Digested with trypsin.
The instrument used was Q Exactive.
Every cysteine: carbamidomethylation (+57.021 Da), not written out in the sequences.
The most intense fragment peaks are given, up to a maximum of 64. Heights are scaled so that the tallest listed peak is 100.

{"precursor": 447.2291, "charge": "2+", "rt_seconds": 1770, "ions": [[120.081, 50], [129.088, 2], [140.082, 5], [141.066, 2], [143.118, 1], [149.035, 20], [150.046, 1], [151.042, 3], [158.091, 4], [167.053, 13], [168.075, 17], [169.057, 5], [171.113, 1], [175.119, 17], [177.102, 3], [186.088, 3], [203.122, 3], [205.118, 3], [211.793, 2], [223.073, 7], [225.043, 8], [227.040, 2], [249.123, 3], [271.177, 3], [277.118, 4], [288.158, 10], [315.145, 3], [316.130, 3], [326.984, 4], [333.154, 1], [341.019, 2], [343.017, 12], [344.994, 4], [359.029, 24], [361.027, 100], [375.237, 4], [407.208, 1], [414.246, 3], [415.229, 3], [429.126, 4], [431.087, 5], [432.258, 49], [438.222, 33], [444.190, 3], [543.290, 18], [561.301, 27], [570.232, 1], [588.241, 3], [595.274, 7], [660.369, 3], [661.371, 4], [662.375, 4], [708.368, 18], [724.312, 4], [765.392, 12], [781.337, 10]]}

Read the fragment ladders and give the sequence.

The precursor appears at m/z 447.2291 with charge 2+; its neutral mass is 892.444 Da.

From a start of water plus a proton (19.018), the y ions read from the C-terminal end:
y1 175.119: +156.101 = R
y3 375.237: +200.118 = a gap that could be L/I + S, or T + V
y4 432.258: +57.021 = G
y5 561.301: +129.043 = E
y6 708.368: +147.067 = F
y7 765.392: +57.024 = G
From the end of the y ladder to the whole peptide (MH+): 128.06 = Q

Series: b; read from: N-terminus; start: a proton (1.007):
b2 186.088: +185.081 = a gap that could be A + N, or G + Q
b3 333.154: +147.066 = F

Reading, N- to C-terminus: QGFEG{200.118}R (unresolved stretches are given as masses).

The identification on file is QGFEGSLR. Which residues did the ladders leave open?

The gap of 200.118 is SL, calculated 200.116.
Calculated mass 892.440 Da; observed 892.444 Da.

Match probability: 0.99
Labelled peaks: y1 +R (175.119), y3 +SL (375.237), y4 +G (432.258), y5 +E (561.301), y6 +F (708.368), y7 +G (765.392), b2 +QG (186.088), b3 +F (333.154), y2-NH3 (271.177), y4-H2O (414.246), y4-NH3 (415.229), y5-H2O (543.290), b2-H2O (168.075), b3-H2O (315.145), b3-NH3 (316.130), b4-H2O (444.190), b6-H2O (588.241), a2 (158.091), precursor-H2O²⁺ (438.222), int. FE-CO (249.123), int. FE (277.118), immonium F (120.081)
Probably mixed in: LGEGMTMR/2 at m/z 447.71, with b2 (171.113), y3 (407.208), y5 (595.274), y6 (724.312), y7 (781.337)